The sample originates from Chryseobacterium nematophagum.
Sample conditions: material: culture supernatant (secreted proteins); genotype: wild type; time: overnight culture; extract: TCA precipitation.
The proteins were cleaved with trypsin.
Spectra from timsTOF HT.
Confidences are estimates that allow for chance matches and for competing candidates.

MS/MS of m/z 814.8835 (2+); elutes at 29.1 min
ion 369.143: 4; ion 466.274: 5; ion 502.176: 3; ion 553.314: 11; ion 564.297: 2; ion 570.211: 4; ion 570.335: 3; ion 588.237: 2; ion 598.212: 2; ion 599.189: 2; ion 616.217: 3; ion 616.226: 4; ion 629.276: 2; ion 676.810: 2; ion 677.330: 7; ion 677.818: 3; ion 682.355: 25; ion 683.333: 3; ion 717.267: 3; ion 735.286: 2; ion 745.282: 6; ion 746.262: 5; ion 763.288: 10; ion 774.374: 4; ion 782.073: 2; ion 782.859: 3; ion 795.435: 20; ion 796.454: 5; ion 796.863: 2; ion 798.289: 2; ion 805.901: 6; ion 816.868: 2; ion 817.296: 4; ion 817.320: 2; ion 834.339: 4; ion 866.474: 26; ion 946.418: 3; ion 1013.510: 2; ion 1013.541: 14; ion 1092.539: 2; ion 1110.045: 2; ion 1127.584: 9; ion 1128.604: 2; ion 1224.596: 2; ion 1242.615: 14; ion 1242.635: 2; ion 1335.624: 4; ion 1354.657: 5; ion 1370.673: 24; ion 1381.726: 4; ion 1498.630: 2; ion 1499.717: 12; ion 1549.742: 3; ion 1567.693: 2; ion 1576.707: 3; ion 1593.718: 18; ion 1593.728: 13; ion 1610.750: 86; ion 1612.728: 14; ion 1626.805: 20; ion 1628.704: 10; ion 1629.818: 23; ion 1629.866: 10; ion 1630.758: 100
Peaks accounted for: y3 at 466.274 | y4 at 553.314 | y5 at 682.355 | y6 at 795.435 | y7 at 866.474 | y8 at 1013.541 | y9 at 1127.584 | y9++ at 564.297 | y10 at 1242.615 | y11 at 1370.673 | y12 at 1499.717 | b4 at 502.176 | b5 at 616.217 | b6 at 763.288 | b7 at 834.339 | y10-H2O at 1224.596 | y11-NH3++ at 677.330 | b3-H2O at 369.143 | b5-H2O at 598.212 | b5-NH3 at 599.189 | b6-H2O at 745.282 | b6-NH3 at 746.262 | b7-NH3 at 817.296
Ranked matches:
#1 EEQDNFAIESYKR, probability 0.99
Mods: none; Monoisotopic mass: 1627.7478 Da; Bond coverage: 10 of 12; Order not shown by the fragments: Y11-R13